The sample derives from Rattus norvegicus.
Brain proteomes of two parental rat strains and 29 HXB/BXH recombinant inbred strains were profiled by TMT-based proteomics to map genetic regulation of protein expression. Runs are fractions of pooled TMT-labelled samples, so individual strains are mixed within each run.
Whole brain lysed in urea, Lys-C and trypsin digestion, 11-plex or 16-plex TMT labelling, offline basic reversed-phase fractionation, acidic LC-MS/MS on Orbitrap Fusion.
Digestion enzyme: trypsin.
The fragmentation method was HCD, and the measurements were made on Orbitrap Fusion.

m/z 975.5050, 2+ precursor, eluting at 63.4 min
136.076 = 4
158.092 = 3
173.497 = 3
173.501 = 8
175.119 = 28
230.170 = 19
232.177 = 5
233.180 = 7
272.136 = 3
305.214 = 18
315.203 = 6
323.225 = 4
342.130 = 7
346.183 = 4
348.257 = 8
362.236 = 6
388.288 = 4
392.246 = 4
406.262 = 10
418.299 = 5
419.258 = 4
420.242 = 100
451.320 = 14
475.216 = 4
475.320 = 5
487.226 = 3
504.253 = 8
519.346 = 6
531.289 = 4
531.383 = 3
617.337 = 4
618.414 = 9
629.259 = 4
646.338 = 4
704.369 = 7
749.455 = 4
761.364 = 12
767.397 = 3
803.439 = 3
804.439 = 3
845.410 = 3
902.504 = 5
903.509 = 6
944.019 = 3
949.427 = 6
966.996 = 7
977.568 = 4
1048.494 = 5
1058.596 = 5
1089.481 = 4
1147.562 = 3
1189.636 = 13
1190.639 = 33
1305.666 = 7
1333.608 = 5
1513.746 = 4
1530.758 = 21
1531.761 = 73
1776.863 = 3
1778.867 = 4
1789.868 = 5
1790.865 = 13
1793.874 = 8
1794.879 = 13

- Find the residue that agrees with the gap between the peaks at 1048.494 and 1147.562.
  The two peaks differ by 99.068; this matches valine (V), residue mass 99.068.

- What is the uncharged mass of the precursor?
  It is 1948.995 Da, since (m/z − 1.00728) × 2 gives that value.

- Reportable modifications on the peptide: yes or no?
  Yes - a TMTpro tag on the N-terminus.

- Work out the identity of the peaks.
  175.119 -> y1 +R | 346.183 -> y3 +GN | 504.253 -> y5 +GT | 617.337 -> y6 +L | 704.369 -> y7 +S | 803.439 -> y8 +V | 902.504 -> y9 +V | 1058.596 -> y11 +GV | 1189.636 -> y12 +M | 1530.758 -> y15 +PED | 420.242 -> b1 +(+304.21)-D | 646.338 -> b3 +PE | 761.364 -> b4 +D | 949.427 -> b6 +MG | 1048.494 -> b7 +V | 1147.562 -> b8 +V | 158.092 -> y1-NH3 | 272.136 -> y2-NH3 | 487.226 -> y5-NH3 | 392.246 -> a1 | 342.130 -> internal PED | 629.259 -> internal PEDMGV | 305.214 -> intact tag | 804.439 -> y8+i

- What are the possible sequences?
  (+304.21)-DPEDMGVVVSLGTGNR
Assignment confidence: very likely
Another precursor seems to contribute: (+304.21)-TLVMLDEQGEQLDR/2 at m/z 976.01, with 519.346 -> b2 | 531.289 -> y4 | 618.414 -> b3 | 749.455 -> b4 | 845.410 -> y7 | 977.568 -> b6 | 1089.481 -> y9 | 1333.608 -> y11